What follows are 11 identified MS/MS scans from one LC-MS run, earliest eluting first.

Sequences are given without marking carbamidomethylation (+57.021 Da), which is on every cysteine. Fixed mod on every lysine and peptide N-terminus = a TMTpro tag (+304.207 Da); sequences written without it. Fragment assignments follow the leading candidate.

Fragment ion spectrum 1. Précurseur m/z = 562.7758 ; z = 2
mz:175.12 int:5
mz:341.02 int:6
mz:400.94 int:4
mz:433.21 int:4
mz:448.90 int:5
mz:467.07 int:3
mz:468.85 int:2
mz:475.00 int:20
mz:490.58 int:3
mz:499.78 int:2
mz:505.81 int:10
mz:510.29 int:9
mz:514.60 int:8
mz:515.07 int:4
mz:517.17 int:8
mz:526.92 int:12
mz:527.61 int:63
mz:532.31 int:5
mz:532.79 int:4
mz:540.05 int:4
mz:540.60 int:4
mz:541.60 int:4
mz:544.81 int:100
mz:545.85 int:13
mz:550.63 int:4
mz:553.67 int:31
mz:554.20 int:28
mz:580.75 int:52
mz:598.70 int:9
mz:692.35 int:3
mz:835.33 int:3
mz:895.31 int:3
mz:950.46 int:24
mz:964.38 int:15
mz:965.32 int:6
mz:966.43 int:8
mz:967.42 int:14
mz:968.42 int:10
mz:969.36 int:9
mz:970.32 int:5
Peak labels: y1 175.12; y5 532.31; y6 692.35; b1 433.21; b5 835.33; b6 950.46; prec-H2O++ 553.67
Possible identities:
  QCNGADR | highly likely
Monoisotopic mass: 1123.5365 Da; Share of listed intensity explained: 14%; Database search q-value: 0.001

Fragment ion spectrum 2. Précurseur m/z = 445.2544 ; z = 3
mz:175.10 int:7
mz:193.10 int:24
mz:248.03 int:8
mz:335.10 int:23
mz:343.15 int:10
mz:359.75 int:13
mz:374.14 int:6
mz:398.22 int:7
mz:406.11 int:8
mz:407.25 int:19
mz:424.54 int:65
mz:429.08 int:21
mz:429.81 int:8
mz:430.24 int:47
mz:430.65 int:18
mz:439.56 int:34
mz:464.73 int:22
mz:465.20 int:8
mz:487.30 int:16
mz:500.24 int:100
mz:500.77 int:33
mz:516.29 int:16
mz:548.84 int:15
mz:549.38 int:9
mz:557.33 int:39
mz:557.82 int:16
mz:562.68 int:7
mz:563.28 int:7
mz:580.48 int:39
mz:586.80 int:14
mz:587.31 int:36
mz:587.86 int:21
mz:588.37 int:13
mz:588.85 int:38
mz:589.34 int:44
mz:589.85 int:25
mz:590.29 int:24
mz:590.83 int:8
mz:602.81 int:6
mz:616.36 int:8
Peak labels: y1 175.10; y3 374.14; y4 487.30; y5 616.36; b2 589.34; b3++ 359.75; b4++ 424.54; b6++ 516.29; b7++ 580.48; prec-H2O+++ 439.56
Possible identities:
  RQEELAQR | almost certain
Monoisotopic mass: 1332.7435 Da; Share of listed intensity explained: 28%; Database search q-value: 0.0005

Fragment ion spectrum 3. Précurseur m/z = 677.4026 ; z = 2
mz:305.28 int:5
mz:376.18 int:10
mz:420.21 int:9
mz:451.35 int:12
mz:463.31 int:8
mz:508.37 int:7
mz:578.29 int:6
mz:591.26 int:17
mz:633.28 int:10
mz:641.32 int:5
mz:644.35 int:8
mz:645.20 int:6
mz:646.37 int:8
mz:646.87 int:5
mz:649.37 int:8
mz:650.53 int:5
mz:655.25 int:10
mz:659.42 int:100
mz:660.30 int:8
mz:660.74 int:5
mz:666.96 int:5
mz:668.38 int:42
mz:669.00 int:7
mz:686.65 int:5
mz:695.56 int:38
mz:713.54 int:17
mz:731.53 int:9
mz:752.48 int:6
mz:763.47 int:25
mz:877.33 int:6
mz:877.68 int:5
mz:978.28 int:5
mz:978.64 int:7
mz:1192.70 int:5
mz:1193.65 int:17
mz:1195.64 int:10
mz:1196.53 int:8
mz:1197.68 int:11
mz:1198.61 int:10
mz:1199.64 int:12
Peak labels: y1 451.35; y2 508.37; y5 763.47; y6 877.33; y7 978.64; b1 376.18; b3 591.26; y4-NH3 649.37; prec-H2O++ 668.38
Possible identities:
  ATNPGTGK | almost certain
Monoisotopic mass: 1352.7909 Da; Share of listed intensity explained: 27%; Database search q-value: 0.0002

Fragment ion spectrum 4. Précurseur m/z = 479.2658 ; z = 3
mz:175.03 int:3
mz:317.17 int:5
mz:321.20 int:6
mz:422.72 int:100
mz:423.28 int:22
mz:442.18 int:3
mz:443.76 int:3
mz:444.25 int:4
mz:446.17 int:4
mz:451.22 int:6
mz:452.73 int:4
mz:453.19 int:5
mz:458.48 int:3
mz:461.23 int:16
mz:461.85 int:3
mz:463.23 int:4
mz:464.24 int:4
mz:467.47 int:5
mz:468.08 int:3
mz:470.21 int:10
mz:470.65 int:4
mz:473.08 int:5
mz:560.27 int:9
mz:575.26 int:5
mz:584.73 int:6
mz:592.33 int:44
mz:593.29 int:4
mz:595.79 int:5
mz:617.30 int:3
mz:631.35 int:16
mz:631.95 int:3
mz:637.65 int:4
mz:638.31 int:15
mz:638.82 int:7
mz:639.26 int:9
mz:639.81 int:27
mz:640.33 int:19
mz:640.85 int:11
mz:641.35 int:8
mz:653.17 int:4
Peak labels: y1 175.03; y3 317.17; y4 446.17; y5 575.26; y7++ 422.72; b2 463.23; b3 592.33; b7++ 560.27; b8++ 595.79; b9++ 631.35; b3 M+1 593.29
Possible identities:
  ASELREEAAR | almost certain
Monoisotopic mass: 1434.7751 Da; Share of listed intensity explained: 47%; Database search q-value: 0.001

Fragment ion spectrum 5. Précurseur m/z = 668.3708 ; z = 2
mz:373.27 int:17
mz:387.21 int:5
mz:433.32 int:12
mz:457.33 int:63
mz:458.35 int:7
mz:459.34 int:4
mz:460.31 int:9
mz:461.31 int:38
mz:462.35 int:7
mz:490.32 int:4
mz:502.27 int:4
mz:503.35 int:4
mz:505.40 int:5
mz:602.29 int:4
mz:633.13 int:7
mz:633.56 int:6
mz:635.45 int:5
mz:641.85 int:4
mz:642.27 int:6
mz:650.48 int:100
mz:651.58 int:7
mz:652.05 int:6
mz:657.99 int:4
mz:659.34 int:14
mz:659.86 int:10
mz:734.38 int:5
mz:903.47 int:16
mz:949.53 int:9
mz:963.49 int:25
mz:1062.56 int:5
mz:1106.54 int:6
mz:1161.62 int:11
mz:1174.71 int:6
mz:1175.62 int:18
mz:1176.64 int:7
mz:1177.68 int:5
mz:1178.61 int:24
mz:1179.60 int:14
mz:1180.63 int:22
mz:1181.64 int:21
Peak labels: y3 373.27; y6 602.29; y9 903.47; b1 433.32; b2 490.32; b4 734.38; b7 963.49; b8 1062.56; b9 1161.62; prec-H2O++ 659.34
Possible identities:
  QGPFGGDVVR | almost certain
Monoisotopic mass: 1334.7267 Da; Share of listed intensity explained: 21%; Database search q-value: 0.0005

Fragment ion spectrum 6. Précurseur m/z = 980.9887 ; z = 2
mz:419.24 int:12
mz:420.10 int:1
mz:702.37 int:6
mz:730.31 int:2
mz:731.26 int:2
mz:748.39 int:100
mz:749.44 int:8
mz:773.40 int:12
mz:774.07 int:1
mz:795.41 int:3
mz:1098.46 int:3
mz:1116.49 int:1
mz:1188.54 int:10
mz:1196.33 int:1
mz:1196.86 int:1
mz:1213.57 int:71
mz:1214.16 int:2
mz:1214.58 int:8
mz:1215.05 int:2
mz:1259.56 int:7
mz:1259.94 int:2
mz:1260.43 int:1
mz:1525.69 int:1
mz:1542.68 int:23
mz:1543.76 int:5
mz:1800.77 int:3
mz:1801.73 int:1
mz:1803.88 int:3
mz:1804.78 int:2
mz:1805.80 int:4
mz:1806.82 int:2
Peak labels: y7 748.39; y11 1188.54; y12 1259.56; y15 1542.68; b1 419.24; b4 702.37; b5 773.40; b8 1098.46; b9 1213.57; y7-H2O 730.31; b1 M+1 420.10; y7 M+1 749.44; y15 M+1 1543.76
Possible identities:
  NPGEAPDLDPSQGFGR | highly likely
Monoisotopic mass: 1959.9611 Da; Share of listed intensity explained: 87%; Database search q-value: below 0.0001

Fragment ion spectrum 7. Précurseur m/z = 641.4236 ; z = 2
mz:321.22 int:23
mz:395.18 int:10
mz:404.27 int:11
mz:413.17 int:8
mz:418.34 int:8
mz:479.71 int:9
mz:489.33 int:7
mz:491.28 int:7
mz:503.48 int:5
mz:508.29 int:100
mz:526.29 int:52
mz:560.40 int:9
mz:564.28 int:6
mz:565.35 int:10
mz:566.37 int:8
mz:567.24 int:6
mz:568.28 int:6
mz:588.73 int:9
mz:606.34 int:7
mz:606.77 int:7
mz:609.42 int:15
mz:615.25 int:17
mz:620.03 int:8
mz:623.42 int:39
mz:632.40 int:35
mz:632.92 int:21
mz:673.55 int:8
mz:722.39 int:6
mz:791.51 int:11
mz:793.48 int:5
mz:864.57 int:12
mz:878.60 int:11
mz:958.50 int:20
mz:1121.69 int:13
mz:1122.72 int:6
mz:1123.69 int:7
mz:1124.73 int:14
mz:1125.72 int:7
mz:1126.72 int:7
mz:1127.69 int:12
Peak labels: y3 609.42; y4 722.39; y5 793.48; y6 864.57; b1 418.34; b2 489.33; b3 560.40; b4 673.55; prec-H2O++ 632.40
Possible identities:
  IAAIASK | highly likely
Monoisotopic mass: 1280.8313 Da; Share of listed intensity explained: 18%; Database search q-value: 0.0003

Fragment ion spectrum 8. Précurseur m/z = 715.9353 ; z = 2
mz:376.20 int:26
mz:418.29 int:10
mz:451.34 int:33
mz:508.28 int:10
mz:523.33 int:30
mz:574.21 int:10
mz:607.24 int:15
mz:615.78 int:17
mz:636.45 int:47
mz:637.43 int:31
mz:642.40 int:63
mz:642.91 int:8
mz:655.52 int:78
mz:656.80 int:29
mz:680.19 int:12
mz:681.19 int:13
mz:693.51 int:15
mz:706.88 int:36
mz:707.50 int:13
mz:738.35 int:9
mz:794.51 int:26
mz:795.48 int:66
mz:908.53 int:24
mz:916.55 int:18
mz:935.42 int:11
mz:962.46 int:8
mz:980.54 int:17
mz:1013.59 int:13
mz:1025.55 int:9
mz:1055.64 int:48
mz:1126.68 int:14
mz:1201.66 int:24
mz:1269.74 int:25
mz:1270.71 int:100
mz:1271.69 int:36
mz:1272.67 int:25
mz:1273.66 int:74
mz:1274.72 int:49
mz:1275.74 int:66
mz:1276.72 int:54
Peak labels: y1 451.34; y2 637.43; y3 738.35; y4 795.48; y5 908.53; y6 1055.64; b1 376.20; b2 523.33; b3 636.45; b4 693.51; b5 794.51; b6 980.54; b6-H2O 962.46; prec-H2O++ 706.88
Possible identities:
  AFLGTWK | almost certain
Monoisotopic mass: 1429.8579 Da; Share of listed intensity explained: 34%; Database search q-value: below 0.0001

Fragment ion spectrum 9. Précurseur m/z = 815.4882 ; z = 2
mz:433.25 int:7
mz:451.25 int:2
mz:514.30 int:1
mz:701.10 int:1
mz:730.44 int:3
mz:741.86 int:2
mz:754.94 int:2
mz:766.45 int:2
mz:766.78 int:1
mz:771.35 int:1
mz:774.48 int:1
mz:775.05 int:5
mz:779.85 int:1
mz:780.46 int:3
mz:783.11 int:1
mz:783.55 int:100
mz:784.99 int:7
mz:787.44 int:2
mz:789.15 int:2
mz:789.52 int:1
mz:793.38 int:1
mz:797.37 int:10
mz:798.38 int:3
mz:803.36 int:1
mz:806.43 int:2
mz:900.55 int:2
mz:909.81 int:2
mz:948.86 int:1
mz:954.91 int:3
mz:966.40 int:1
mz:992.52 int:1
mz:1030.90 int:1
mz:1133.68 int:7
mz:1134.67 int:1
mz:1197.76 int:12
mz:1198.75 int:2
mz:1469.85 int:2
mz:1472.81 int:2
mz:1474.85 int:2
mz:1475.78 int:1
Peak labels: y8 900.55; y11 1197.76; b1 433.25; b4 730.44; prec-H2O++ 806.43; y11 M+1 1198.75
Possible identities:
  QPSLPM[Oxidation]LLALAR | highly likely
Monoisotopic mass: 1628.9608 Da; Share of listed intensity explained: 14%; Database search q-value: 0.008

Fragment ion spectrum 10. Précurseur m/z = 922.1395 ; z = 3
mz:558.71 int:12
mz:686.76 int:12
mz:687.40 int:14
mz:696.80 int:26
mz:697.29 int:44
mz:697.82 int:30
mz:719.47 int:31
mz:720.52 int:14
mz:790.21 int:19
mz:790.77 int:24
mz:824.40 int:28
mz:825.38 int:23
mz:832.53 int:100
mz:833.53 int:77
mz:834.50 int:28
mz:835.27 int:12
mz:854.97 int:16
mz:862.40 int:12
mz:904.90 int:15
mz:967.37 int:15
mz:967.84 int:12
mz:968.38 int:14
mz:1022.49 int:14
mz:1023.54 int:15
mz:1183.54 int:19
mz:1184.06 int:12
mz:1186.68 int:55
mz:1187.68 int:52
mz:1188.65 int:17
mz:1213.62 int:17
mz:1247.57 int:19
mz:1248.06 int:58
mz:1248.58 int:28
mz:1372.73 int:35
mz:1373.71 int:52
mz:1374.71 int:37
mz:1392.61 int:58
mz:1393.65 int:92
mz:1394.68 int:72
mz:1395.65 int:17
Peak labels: y7 824.40; y9 1022.49; y12 1392.61; y12++ 697.29; y13++ 790.21; y17++ 967.37; y18++ 1023.54; b4 719.47; b5 832.53; b9 1186.68; b10 1372.73; b20++ 1247.57; b4 M+1 720.52; b9 M+1 1187.68
Possible identities:
  IDSVLPEGAWPSWVVGNHDEPR | highly likely
Monoisotopic mass: 2763.3941 Da; Share of listed intensity explained: 40%; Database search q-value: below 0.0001

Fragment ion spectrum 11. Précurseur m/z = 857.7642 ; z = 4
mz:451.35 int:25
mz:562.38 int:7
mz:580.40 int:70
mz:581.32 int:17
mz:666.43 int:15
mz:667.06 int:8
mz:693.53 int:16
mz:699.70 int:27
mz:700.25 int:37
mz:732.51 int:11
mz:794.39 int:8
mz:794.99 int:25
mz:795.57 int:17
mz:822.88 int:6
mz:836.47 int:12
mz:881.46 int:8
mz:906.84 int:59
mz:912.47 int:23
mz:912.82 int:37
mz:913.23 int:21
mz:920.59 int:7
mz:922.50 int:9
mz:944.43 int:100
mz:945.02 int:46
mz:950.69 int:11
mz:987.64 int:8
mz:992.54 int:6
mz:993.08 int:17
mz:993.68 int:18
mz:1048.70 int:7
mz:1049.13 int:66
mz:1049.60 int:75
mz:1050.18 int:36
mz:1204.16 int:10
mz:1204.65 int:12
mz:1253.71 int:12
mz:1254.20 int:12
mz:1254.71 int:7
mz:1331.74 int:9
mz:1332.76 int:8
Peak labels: y1 451.35; y2 580.40; y3 693.53; y4 794.39; y5 922.50; y10 1331.74; y10++ 666.43; y13++ 836.47; y15++ 920.59; b9++ 794.99; b13++ 993.08; b14++ 1049.60; b18++ 1204.65; b19++ 1254.20; y2-H2O 562.38; y2 M+1 581.32; y10 M+1 1332.76
Possible identities:
  VIGKPQDLEPALNIPGGVVQTLEK | highly likely
Monoisotopic mass: 3427.0272 Da; Share of listed intensity explained: 37%; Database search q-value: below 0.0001

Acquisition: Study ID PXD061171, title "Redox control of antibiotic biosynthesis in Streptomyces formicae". Organism(s): Streptomyces formicae. Recorded for this sample: material: whole-cell biomass; medium: SFM agar; time: 5 days growth. Digestion was done with trypsin. Recorded with CID fragmentation (instrument: Orbitrap Eclipse). Fragment m/z values are accurate only to about 0.5.